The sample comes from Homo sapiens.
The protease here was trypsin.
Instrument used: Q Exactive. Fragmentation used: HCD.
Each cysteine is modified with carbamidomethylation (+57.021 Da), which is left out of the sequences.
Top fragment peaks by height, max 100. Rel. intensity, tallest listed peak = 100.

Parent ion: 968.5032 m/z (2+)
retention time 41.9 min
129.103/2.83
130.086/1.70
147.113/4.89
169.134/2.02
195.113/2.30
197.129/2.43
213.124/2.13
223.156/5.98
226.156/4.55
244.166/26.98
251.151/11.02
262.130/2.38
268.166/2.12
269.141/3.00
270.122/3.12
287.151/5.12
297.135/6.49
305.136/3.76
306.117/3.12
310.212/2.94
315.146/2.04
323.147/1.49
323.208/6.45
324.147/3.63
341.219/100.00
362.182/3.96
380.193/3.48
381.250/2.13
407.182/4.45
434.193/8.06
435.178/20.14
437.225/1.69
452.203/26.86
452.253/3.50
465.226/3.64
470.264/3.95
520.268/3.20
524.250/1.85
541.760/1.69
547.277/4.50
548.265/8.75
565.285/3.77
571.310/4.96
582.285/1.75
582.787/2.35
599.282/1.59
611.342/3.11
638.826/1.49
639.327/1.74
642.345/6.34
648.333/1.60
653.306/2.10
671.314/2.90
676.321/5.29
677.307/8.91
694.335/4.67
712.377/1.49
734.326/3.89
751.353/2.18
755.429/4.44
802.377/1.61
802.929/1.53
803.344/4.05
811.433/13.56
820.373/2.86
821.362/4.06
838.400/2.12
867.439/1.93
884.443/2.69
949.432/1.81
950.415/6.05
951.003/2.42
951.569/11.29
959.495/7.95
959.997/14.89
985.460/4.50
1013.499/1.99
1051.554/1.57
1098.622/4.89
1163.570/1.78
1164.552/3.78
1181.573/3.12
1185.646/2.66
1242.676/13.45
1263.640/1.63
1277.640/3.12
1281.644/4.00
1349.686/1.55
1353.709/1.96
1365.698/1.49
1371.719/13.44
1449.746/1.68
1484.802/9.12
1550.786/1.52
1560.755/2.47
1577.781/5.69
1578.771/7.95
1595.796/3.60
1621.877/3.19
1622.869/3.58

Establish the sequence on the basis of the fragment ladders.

Given a precursor m/z of 968.5032 and a charge of 2+, the neutral mass equals 1934.992 Da.

For the y series, read from the C-terminus and start from water plus a proton (19.018):
y1 147.113: +128.095 = K
y2 244.166: +97.053 = P
y3 341.219: +97.053 = P
y4 470.264: +129.045 = E
y5 571.310: +101.046 = T
y6 642.345: +71.035 = A
y7 755.429: +113.084 = L/I
y9 951.569: +196.140 = a mass that would fit P + V
y10 1098.622: +147.053 = F
y11 1185.646: +87.024 = S
y12 1242.676: +57.030 = G
y13 1371.719: +129.043 = E
y14 1484.802: +113.083 = L/I
y15 1621.877: +137.075 = H
MH+ - last y ion: 314.12 = a mass that would fit Q + W

Stepping through the b ions from the N-terminus, beginning from a proton (1.007):
b2 315.146: +314.139 = a mass that would fit Q + W
b3 452.203: +137.057 = H
b4 565.285: +113.082 = L/I
b5 694.335: +129.050 = E
b6 751.353: +57.018 = G
b7 838.400: +87.047 = S
b8 985.460: +147.060 = F
b10 1181.573: +196.113 = a mass that would fit P + V
b12 1365.698: +184.125 = a mass that would fit A + L/I
b14 1595.796: +230.098 = a mass that would fit E + T, or M + V
From the final b ion to the whole peptide (MH+ minus water): 322.19 = residues not identified by this step

What the steps support is <314.139>HLEGSF<196.113>LATEPPK; they leave the rest open. L stands for leucine or isoleucine, which have the same mass.

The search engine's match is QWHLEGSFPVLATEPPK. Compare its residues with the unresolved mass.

- QW: calculated 314.138, observed 314.139
- PV: calculated 196.121, observed 196.113
The peptide's calculated mass is 1934.989 Da.

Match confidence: very strong
Peak annotations: 129.103 (y1-H2O); 130.086 (y1-NH3); 147.113 (y1); 169.134 (internal-PV-CO); 195.113 (internal-PP); 197.129 (internal-PV); 223.156 (internal-HL-CO); 226.156 (y2-H2O); 244.166 (y2); 251.151 (internal-HL); 287.151 (a2); 297.135 (b2-H2O); 310.212 (internal-PVL); 315.146 (b2); 323.208 (y3-H2O); 324.147 (internal-WH); 341.219 (y3); 362.182 (internal-HLE-H2O); 380.193 (internal-HLE); 381.250 (internal-PVLA); 434.193 (b3-H2O); 435.178 (b3-NH3); 452.203 (b3); 452.253 (y4-H2O); 470.264 (y4); 541.760 (b9++); 547.277 (b4-H2O); 548.265 (b4-NH3); 565.285 (b4); 571.310 (y5); 582.285 (b10-H2O++); 582.787 (b10-NH3++); 611.342 (internal-PVLATE); 638.826 (b11-H2O++); 639.327 (b11-NH3++); 642.345 (y6); 676.321 (b5-H2O); 677.307 (b5-NH3); 694.335 (b5); 734.326 (b6-NH3); 751.353 (b6); 755.429 (y7); 802.929 (y15-NH3++); 811.433 (y15++); 820.373 (b7-H2O); 821.362 (b7-NH3); 838.400 (b7); 951.569 (y9); 959.495 (precursor-H2O++); 959.997 (precursor-NH3++); 985.460 (b8); 1098.622 (y10); 1163.570 (b10-H2O); 1164.552 (b10-NH3); 1181.573 (b10); 1185.646 (y11); 1242.676 (y12); 1277.640 (b11-NH3); 1353.709 (y13-H2O); 1365.698 (b12); 1371.719 (y13); 1484.802 (y14); 1577.781 (b14-H2O); 1578.771 (b14-NH3); 1595.796 (b14); 1621.877 (y15); 1622.869 (y15 isotope)